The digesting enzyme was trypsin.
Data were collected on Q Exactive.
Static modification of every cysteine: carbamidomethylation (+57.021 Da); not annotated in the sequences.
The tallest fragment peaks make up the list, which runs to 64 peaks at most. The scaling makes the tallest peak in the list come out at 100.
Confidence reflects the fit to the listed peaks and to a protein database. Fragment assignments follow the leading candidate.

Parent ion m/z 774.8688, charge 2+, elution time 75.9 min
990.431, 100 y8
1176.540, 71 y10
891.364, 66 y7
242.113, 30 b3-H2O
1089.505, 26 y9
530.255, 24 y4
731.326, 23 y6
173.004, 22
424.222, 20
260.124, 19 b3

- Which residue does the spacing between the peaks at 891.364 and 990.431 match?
  Observed 99.067, residue mass 99.068, matched to valine (V).

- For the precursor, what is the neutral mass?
  The expression (m/z − 1.00728) × 2 evaluates to 1547.723 Da.

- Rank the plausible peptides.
  TGTLSVVCNSPEER, probability 0.99

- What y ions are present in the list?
  y4, y6, y7, y8, y9 and y10.

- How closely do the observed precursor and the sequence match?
  Expected m/z 774.8698; deviation -1.2 ppm.